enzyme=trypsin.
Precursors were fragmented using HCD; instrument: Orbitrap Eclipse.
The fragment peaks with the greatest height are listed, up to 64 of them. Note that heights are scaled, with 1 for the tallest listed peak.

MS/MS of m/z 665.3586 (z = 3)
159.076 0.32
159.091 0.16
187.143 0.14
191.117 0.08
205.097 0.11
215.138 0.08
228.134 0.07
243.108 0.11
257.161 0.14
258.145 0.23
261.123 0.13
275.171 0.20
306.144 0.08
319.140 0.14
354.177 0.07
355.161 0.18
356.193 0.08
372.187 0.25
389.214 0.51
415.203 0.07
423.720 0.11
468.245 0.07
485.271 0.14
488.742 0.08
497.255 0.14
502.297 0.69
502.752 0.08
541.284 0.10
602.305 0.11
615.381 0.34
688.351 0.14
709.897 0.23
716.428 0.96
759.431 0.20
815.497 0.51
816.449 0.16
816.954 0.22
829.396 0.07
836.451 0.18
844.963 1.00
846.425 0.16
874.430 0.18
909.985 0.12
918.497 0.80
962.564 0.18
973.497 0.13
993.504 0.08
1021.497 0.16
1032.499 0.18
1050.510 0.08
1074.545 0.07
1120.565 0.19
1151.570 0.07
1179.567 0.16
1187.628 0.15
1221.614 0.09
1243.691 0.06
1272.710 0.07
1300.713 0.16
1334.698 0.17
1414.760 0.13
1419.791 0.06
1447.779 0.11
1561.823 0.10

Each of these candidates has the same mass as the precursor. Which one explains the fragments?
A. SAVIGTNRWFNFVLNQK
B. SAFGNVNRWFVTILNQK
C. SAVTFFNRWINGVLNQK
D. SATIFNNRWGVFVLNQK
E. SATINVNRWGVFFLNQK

Result: B, SAFGNVNRWFVTILNQK. Tally of matched b and y ions: 6 for A, 17 for B, 6 for C, 5 for D and 5 for E.

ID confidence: 0.99
What each peak is: 159.076 -> b2; 159.091 -> immonium W; 187.143 -> internal-TI-CO; 205.097 -> internal-FG; 215.138 -> internal-TI; 228.134 -> internal-LN; 243.108 -> internal-NQ; 257.161 -> y2-H2O; 258.145 -> y2-NH3; 275.171 -> y2; 306.144 -> b3; 319.140 -> internal-FGN; 356.193 -> internal-LNQ; 372.187 -> y3-NH3; 389.214 -> y3; 415.203 -> b8-NH3^2; 485.271 -> y4-NH3; 502.297 -> y4; 615.381 -> y5; 709.897 -> y11^2; 716.428 -> y6; 759.431 -> y12^2; 815.497 -> y7; 816.449 -> y13^2; 816.954 -> y13^2 M+1; 829.396 -> b8-NH3; 836.451 -> y14-NH3^2; 844.963 -> y14^2; 846.425 -> b8; 909.985 -> y15-NH3^2; 918.497 -> y15^2; 962.564 -> y8; 1032.499 -> b9; 1151.570 -> a10; 1179.567 -> b10